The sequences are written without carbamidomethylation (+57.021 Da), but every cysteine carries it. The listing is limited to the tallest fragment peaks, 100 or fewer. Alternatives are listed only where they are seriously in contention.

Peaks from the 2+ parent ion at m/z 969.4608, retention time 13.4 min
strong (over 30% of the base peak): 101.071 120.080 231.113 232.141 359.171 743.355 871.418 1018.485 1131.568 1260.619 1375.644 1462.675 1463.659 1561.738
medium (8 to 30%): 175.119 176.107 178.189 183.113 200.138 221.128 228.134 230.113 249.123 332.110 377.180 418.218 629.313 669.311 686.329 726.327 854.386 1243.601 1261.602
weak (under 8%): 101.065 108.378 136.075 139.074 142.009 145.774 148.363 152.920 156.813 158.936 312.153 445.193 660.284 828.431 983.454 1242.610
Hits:
  FTQVSDELFQGGPNWGR (confidence 99%)
Modifications: none
Theoretical neutral mass: 1936.9068 Da
Error: +0.1 ppm
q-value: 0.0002
Stretches of unproven order: F1-T2, P13-N14
Annotated peaks: {"1018.485": "y9", "743.355": "y7", "1462.675": "y13", "1131.568": "y10", "359.171": "b3-H2O", "871.418": "y8", "120.080": "immonium F", "101.071": "immonium Q", "231.113": "b2-H2O", "1260.619": "y11", "232.141": "y2", "1561.738": "y14", "1375.644": "y12", "377.180": "b3", "686.329": "y6", "629.313": "y5", "230.113": "internal TQ", "175.119": "y1", "332.110": "internal SDE", "200.138": "internal QV-CO", "221.128": "a2", "854.386": "y8-NH3", "726.327": "y7-NH3", "249.123": "b2", "418.218": "y3", "228.134": "internal QV", "669.311": "y6-NH3", "1243.601": "y11-NH3", "1242.610": "y11-H2O", "445.193": "internal SDEL"}

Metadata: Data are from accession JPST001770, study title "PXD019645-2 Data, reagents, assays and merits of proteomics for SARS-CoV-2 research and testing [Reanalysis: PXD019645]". Protease: trypsin. Which instrument? Orbitrap Fusion Lumos.